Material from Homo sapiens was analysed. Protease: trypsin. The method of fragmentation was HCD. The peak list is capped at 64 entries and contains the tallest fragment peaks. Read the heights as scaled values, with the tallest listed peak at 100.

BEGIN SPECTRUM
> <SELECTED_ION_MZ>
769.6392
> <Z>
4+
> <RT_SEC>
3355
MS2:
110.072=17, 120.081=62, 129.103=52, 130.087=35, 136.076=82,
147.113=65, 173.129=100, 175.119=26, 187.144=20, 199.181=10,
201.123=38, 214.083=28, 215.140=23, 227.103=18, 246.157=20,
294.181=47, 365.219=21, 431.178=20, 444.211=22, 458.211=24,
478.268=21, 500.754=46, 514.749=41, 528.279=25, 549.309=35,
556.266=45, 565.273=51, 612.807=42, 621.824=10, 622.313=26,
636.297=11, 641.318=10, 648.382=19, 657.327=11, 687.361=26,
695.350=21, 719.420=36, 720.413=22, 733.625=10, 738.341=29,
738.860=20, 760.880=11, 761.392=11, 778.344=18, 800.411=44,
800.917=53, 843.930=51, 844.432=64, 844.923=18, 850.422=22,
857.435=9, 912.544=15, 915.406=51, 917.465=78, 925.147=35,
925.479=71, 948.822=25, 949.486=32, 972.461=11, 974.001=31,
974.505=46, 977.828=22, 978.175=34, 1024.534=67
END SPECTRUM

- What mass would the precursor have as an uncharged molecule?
  Neutral mass = 4 × (m/z − 1.00728) = 3074.528 Da.

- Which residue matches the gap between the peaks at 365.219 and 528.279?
  They sit 163.060 apart, and that matches tyrosine (Y) (residue mass 163.063).

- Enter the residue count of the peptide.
  27 residues in total.

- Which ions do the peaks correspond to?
  147.113 -> y1, 294.181 -> y2, 365.219 -> y3, 528.279 -> y4, 657.327 -> y5, 687.361 -> y11^2+, 800.411 -> y13^2+, 843.930 -> y14^2+, 917.465 -> y15^2+, 974.001 -> y16^2+, 1024.534 -> y17^2+, 925.147 -> y23^3+, 948.822 -> y24^3+, 977.828 -> y25^3+, 733.625 -> y25^4+, 778.344 -> b8, 915.406 -> b9, 458.211 -> b9^2+, 514.749 -> b10^2+, 565.273 -> b11^2+, 621.824 -> b12^2+, 695.350 -> b13^2+, 738.860 -> b14^2+, 129.103 -> y1-18, 130.087 -> y1-17, 214.083 -> b3-18, 556.266 -> b11-18^2+, 612.807 -> b12-18^2+, 949.486 -> b18-18^2+, 187.144 -> internal IT-28, 215.140 -> internal IT, 227.103 -> internal PE, 110.072 -> Imm-H, 120.081 -> Imm-F, 136.076 -> Imm-Y, 800.917 -> y13^2+ iso1, 844.432 -> y14^2+ iso1, 925.479 -> y23^3+ iso1, 974.505 -> y16^2+ iso1

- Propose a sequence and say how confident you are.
  GSSAGFDRHITIFSPEGRLYQVEYAFK [very high]